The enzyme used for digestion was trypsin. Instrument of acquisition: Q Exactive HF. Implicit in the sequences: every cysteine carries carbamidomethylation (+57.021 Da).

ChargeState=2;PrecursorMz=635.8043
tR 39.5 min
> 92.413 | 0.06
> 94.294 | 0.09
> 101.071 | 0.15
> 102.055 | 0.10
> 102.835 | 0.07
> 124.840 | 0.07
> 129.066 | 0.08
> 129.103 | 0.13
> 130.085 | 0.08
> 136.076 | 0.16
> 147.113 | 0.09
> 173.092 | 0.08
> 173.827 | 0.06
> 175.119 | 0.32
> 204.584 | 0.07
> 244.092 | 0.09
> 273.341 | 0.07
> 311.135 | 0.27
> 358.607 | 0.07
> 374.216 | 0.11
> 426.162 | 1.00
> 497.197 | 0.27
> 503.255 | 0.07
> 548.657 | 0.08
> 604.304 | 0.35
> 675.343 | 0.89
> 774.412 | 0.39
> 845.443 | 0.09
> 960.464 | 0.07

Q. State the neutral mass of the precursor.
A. With 1.00728 as the proton mass, (m/z − 1.00728) × 2 = 1269.594 Da.

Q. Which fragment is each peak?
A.
* 175.119 = y1
* 374.216 = y3
* 503.255 = y4
* 604.304 = y5
* 675.343 = y6
* 774.412 = y7
* 845.443 = y8
* 960.464 = y9
* 311.135 = b3
* 426.162 = b4
* 497.197 = b5
* 173.092 = internal AT
* 244.092 = internal QD
* 101.071 = immonium Q
* 102.055 = immonium E

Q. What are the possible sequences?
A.
- (pyro)-QAQDAVATEAQR - 0.99

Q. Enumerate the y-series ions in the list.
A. y1, y3, y4, y5, y6, y7, y8 and y9.